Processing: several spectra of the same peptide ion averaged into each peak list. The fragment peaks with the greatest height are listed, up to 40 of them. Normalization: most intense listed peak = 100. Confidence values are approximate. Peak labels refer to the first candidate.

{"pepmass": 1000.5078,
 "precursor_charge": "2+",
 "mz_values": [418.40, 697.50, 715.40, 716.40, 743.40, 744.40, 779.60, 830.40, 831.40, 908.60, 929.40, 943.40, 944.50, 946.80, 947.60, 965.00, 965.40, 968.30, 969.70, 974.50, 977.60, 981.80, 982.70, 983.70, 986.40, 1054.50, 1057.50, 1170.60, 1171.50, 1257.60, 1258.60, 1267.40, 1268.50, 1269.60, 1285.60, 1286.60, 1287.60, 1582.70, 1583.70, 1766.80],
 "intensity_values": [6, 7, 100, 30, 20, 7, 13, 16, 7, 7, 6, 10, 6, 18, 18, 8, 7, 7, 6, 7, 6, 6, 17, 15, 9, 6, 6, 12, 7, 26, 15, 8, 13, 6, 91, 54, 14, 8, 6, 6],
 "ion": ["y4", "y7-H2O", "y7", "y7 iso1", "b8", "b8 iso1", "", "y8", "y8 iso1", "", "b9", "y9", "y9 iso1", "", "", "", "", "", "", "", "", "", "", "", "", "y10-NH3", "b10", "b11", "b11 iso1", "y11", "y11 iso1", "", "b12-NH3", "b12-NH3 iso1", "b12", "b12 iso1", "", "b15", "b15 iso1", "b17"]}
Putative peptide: GKLGASNDWQLDPAELASK (confidence 90%)
Mods: none; Elemental formula: C87H138N24O30; Intensity explained: 74%; Residues whose order the peaks leave open: G1-D8, P13-E15, L16-A17, S18-K19

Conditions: The origin of the sample is Rattus norvegicus. Fragmented by CID. MS2 resolution: low (0.5 m/z tolerance).